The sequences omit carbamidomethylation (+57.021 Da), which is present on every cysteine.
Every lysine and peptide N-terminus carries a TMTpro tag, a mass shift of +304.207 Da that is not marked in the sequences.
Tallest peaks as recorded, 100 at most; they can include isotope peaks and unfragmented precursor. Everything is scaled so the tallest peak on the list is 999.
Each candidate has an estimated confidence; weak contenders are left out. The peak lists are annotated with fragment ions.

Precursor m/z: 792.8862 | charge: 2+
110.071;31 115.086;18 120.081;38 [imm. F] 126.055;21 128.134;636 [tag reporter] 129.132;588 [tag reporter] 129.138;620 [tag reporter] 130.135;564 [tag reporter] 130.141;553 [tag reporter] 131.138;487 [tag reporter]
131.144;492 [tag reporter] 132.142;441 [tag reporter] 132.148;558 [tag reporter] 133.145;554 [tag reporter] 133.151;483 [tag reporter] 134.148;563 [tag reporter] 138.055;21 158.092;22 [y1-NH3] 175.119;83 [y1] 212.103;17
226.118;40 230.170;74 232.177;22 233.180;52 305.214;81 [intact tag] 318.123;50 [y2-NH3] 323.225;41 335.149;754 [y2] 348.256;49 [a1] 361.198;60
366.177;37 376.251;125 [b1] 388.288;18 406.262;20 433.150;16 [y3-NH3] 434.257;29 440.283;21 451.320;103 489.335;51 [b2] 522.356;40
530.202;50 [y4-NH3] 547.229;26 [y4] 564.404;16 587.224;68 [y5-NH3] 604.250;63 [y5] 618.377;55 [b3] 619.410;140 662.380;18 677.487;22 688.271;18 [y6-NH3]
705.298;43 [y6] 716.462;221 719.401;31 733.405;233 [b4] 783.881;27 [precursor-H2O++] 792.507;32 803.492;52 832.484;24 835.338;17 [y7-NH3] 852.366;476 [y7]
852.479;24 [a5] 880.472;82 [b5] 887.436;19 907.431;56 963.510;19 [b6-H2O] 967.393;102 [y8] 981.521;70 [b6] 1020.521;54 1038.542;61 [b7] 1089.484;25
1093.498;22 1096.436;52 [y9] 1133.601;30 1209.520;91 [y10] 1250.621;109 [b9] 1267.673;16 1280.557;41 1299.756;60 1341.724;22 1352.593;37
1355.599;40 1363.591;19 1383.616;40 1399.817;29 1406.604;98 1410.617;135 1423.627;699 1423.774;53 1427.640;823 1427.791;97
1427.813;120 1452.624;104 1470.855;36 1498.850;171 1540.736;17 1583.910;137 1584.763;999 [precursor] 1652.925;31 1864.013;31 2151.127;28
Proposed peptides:
1. ALEDFTGPDCR | 99%
Modified residues: only the fixed ones
Matched intensity: 71%
Backbone bonds with an ion: 9 of 10
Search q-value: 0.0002
Observed mass: 1583.758 Da
Probable co-eluting peptide: EATADDLIK, charge 2, m/z 792.46; its peaks: y1 451.320, y2 564.404, y3 677.487, b6 907.431, b7 1020.521, b8 1133.601

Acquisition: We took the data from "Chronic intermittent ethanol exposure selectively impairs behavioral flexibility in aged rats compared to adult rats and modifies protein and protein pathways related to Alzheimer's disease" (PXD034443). The sample was taken from Rattus norvegicus. Sample details: material: hippocampus; time: aged (70 weeks old at start); tmt mix: ethanol gavage and water gavage rats; fraction: 16. Peptides were generated by digestion with trypsin. Instrument for these spectra: Q Exactive HF.